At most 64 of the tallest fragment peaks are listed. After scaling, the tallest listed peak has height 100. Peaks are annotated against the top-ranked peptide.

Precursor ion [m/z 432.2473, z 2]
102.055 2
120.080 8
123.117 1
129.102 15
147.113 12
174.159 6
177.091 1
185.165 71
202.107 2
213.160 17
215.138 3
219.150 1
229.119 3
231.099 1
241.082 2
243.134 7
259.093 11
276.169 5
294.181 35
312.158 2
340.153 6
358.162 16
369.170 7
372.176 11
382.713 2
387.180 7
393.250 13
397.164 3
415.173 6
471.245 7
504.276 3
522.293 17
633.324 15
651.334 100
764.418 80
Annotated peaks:
y5: 651.33
y6: 764.42
a2: 185.17
y2: 294.18
y4: 522.29
b2: 213.16
int(EEV): 358.16
y1-H2O: 129.10
y5-H2O: 633.32
y3: 393.25
y1: 147.11
int(EE): 259.09
int(LEE): 372.18
F immonium: 120.08
b4: 471.25
int(LE): 243.13
int(EEV-H2O): 340.15
y2-H2O: 276.17
int(LE-CO): 215.14
int(EV): 229.12
int(EE-H2O): 241.08
y6++: 382.71
E immonium: 102.06
int(EE-CO): 231.10
Assignment: VLEEVFK
Certainty: 0.99
Also possible: -
Mods: none; Formula: C41H66N8O12; Calculated mass: 862.4800 Da; Precursor mass error: +0.0 ppm; Matched intensity: 92%; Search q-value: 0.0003; Measured neutral mass: 862.480 Da; Order not shown by the fragments: none

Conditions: Protease: trypsin.